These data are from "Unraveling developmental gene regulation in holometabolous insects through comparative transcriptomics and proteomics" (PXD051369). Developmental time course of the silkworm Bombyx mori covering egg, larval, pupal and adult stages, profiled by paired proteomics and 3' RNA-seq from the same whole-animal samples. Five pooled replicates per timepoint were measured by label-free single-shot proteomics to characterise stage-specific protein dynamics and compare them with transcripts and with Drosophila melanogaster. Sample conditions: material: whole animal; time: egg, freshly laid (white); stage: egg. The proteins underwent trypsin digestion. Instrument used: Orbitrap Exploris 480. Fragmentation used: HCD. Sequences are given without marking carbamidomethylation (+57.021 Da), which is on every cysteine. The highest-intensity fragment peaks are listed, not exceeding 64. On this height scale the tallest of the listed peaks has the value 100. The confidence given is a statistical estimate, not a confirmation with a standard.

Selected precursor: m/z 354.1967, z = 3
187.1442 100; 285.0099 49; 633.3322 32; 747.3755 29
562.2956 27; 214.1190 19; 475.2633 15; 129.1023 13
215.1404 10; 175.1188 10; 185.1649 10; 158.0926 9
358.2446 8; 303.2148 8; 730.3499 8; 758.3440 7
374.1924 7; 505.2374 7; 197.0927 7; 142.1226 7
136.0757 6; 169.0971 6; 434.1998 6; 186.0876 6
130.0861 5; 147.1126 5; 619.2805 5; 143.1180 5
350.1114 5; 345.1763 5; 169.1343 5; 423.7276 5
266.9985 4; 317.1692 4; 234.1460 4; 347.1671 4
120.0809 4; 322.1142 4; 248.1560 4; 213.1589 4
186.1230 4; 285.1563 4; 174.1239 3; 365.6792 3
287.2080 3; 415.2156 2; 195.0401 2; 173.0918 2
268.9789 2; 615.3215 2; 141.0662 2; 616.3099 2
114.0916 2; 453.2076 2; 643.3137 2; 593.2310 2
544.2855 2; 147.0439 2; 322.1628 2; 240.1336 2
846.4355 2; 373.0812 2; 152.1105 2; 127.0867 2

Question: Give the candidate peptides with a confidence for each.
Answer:
#1 TIVNASGDRK [99%]

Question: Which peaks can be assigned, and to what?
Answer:
mz,ion
129.1023,y1-H2O
130.0861,y1-NH3
147.1126,y1
152.1105,y2^2+
158.0926,internal NA-CO
185.1649,internal IV-CO
186.0876,internal NA
186.1230,internal VN-CO
187.1442,a2
213.1589,internal IV
214.1190,internal VN
215.1404,b2
285.1563,internal VNA
303.2148,y2
317.1692,y6^2+
365.6792,y7-NH3^2+
374.1924,y7^2+
415.2156,y8-NH3^2+
423.7276,y8^2+
475.2633,y4
544.2855,y5-H2O
562.2956,y5
615.3215,y6-H2O
616.3099,y6-NH3
633.3322,y6
730.3499,y7-NH3
747.3755,y7
846.4355,y8

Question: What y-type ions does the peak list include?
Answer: y1, y2, y4, y5, y6, y7 and y8.

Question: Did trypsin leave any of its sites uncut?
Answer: Total missed: 1 (after R9).

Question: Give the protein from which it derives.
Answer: Low molecular mass lipoprotein PBMHPC-23 (P09338), residues 233 to 242 (other genes whose proteins hold it: 3).